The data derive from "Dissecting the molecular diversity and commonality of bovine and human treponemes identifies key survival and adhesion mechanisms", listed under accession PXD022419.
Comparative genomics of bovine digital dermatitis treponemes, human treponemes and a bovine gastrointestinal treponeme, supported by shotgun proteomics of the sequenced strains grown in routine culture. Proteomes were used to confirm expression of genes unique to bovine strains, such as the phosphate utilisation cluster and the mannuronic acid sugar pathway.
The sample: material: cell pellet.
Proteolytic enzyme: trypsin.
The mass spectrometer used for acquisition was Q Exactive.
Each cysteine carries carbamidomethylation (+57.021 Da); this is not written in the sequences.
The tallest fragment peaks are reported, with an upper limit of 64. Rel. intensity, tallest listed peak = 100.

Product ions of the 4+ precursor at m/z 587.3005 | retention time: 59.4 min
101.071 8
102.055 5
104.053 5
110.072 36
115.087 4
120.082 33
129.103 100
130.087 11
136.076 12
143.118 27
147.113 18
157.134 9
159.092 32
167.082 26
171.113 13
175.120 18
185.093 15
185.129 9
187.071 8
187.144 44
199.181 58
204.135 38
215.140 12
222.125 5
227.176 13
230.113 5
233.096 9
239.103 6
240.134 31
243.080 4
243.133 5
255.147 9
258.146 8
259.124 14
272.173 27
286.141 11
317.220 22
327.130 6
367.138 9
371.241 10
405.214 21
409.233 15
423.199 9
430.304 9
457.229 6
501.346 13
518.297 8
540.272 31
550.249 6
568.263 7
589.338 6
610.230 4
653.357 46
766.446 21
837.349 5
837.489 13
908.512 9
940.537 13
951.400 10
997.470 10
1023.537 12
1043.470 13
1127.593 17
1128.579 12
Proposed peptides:
1. EMTQLHDNIAGLDAAILMHPR (90%)
Molecular formula: C100H164N30O31S2 | Theoretical neutral mass: 2345.1620 Da | Precursor error: +4.6 ppm | Measured neutral mass: 2345.173 Da | Order not shown by the fragments: E1-L12
Labelled peaks:
101.071 8 immonium Q
102.055 5 a1
104.053 5 immonium M
110.072 36 immonium H
115.087 4 unassigned
120.082 33 unassigned
129.103 100 unassigned
130.087 11 unassigned
136.076 12 unassigned
143.118 27 unassigned
147.113 18 unassigned
157.134 9 unassigned
159.092 32 unassigned
167.082 26 unassigned
171.113 13 unassigned
175.120 18 y1
185.093 15 unassigned
185.129 9 unassigned
187.071 8 unassigned
187.144 44 unassigned
199.181 58 unassigned
204.135 38 unassigned
215.140 12 unassigned
222.125 5 unassigned
227.176 13 unassigned
230.113 5 unassigned
233.096 9 a2
239.103 6 unassigned
240.134 31 unassigned
243.080 4 b2-H2O
243.133 5 unassigned
255.147 9 y2-NH3
258.146 8 unassigned
259.124 14 unassigned
272.173 27 y2
286.141 11 int. GLD
317.220 22 unassigned
327.130 6 unassigned
367.138 9 int. HDN
371.241 10 unassigned
405.214 21 unassigned
409.233 15 y3
423.199 9 unassigned
430.304 9 unassigned
457.229 6 unassigned
501.346 13 unassigned
518.297 8 unassigned
540.272 31 y4
550.249 6 unassigned
568.263 7 b10-H2O++
589.338 6 unassigned
610.230 4 unassigned
653.357 46 y5
766.446 21 y6
837.349 5 b7-H2O
837.489 13 y7
908.512 9 y8
940.537 13 unassigned
951.400 10 b8-H2O
997.470 10 unassigned
1023.537 12 y9
1043.470 13 unassigned
1127.593 17 unassigned
1128.579 12 unassigned